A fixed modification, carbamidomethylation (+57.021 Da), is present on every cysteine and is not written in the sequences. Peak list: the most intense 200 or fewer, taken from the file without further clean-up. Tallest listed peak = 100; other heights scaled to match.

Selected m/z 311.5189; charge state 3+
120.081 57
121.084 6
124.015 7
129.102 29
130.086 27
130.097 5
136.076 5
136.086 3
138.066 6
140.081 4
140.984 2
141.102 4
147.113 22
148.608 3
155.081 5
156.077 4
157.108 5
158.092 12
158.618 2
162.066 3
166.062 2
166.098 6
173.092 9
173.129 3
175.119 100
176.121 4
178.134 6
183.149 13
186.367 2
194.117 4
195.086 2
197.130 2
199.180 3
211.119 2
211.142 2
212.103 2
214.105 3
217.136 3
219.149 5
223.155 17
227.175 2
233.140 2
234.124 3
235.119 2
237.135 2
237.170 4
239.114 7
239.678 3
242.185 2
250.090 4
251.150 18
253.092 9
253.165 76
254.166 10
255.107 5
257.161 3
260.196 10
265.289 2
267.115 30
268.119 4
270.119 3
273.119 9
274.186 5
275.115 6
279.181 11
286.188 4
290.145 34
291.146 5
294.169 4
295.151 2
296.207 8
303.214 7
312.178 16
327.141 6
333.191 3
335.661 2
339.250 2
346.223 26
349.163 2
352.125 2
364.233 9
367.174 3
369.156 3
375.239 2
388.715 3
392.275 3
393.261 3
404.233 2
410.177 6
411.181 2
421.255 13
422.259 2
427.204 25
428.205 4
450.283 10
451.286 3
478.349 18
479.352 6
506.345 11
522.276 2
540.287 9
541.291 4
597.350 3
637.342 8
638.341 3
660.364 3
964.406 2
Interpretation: [Delta:H(2)C(2)]-IRPLHDR
Est. probability: 0.85
Close rivals: anything else 0.15
Modifications: an acetaldehyde adduct on the N-terminus | Mass error: -0.3 ppm | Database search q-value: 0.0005 | Protein's organism: Proteus mirabilis | Neutral mass: 931.535 Da
Peak labels: {"148.608": "b2(2+)", "157.108": "y1-H2O", "158.092": "y1-NH3", "175.119": "y1", "176.121": "y1 13C", "214.105": "y3(2+)", "273.119": "y2-NH3", "279.181": "b2-NH3", "290.145": "y2", "291.146": "y2 13C", "296.207": "b2", "388.715": "y6-NH3(2+)", "393.261": "b3", "410.177": "y3-NH3", "411.181": "y3-NH3 13C", "427.204": "y3", "428.205": "y3 13C", "478.349": "a4", "479.352": "a4 13C", "506.345": "b4", "522.276": "y4-H2O", "540.287": "y4", "541.291": "y4 13C", "637.342": "y5", "638.341": "y5 13C"}

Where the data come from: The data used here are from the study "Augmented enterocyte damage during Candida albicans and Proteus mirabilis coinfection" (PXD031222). Species listed for the study: Candida albicans and Proteus mirabilis HI4320. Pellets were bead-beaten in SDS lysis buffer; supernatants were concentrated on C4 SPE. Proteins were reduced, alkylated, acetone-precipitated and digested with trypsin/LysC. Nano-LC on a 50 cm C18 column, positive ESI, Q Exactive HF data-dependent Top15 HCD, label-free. Experimental condition: strain: HI4320; medium: KBM cell culture medium; treatment: none (unconditioned medium); time: 5 h. The peptides come from proteins digested with trypsin. The instrument in this experiment was Q Exactive HF.